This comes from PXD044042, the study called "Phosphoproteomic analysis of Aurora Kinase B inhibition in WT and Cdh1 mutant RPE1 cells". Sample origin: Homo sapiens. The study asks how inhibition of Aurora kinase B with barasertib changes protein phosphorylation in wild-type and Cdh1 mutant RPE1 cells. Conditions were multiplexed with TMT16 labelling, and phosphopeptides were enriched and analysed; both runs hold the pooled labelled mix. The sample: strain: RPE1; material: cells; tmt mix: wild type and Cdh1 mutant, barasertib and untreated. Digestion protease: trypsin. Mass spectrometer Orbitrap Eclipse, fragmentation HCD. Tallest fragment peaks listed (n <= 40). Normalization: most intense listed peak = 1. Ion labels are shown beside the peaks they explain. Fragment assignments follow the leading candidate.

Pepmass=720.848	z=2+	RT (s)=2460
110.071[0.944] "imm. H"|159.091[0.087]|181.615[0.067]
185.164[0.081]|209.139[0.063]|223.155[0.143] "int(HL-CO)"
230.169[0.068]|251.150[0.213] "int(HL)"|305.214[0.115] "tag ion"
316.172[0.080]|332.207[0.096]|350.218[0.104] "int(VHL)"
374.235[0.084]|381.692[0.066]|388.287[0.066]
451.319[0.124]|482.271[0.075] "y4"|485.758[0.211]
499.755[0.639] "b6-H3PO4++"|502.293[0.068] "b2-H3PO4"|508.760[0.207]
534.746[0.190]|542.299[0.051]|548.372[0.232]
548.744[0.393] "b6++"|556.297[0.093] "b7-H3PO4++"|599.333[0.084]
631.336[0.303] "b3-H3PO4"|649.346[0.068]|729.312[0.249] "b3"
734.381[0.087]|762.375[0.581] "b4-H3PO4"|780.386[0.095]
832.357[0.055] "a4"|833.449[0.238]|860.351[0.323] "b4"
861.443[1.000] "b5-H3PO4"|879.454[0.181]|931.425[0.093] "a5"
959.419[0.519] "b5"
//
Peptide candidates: {"(+304.21)-S(+79.97)QEMVHLVN": "99%"}
PTMs: a TMTpro tag on the N-terminus and phosphorylation on S1
Chemical formula: C52[13C]7H99N14[15N]2O21PS
Calculated mass: 1439.6805 Da
Explained intensity: 70%
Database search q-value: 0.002
Source protein: CD44 antigen (CD44, P16070)
Residues: 706-714
Organism: Homo sapiens
Observed mass: 1439.681 Da
Order not shown by the fragments: S1-E3, L7-N9